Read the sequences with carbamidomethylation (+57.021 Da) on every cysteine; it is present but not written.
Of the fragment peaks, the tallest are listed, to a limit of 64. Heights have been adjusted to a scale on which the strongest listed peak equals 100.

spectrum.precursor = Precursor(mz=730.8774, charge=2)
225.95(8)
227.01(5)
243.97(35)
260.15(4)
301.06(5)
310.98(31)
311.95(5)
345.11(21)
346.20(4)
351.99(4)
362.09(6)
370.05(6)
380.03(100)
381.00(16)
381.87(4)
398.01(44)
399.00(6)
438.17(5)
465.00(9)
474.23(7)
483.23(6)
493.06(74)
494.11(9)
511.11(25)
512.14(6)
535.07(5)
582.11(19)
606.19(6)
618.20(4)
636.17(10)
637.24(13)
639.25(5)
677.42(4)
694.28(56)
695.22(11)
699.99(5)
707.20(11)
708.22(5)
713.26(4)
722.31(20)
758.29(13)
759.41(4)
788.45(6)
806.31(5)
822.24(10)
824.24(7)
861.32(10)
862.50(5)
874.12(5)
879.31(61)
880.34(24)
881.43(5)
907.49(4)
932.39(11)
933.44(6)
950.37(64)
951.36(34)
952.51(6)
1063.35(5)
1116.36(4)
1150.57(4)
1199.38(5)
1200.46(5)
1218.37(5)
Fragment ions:
- 243.97: y(2) +PK
- 345.11: y(3) +T
- 474.23: y(4) +E
- 637.24: y(5) +Y
- 694.28: y(6) +G
- 822.24: y(7) +K
- 879.31: y(8) +G
- 950.37: y(9) +A
- 1063.35: y(10) +L
- 1150.57: y(11) +S
- 310.98: b(3) +[Gln->pyro-Glu]-QAQ
- 398.01: b(4) +S
- 511.11: b(5) +L
- 582.11: b(6) +A
- 639.25: b(7) +G
- 824.24: b(9) +KG
- 1116.36: b(11) +YE
- 225.95: y(2)-H2O
- 861.32: y(8)-H2O
- 932.39: y(9)-H2O
- 380.03: b(4)-H2O
- 493.06: b(5)-H2O
- 806.31: b(9)-H2O
- 1199.38: b(12)-H2O
- 370.05: a(4)
- 483.23: a(5)
- 399.00: b(4) M+1
- 512.14: b(5) M+1
- 695.22: y(6) M+1
- 862.50: y(8)-H2O M+1
- 880.34: y(8) M+1
- 933.44: y(9)-H2O M+1
- 951.36: y(9) M+1
Proposed sequence: [Gln->pyro-Glu]-QAQSLAGKGYETPK
Chance of being right: 99%
Alternative assignments: -
Mods: cyclisation to pyroglutamate on the N-terminus | Formula: C64H101N17O22 | Theoretical neutral mass: 1459.7307 Da | Mass error: +6.5 ppm | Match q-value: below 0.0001 | From protein: Glucans biosynthesis protein G (mdoG, P33136) | Protein positions: 31-44

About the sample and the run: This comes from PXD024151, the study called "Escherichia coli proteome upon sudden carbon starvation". Species: Escherichia coli. Recorded for this sample: material: cells. The digestion used trypsin. MS/MS on LTQ Orbitrap Elite, fragmentation by CID. MS2 resolution: low (0.5 m/z tolerance).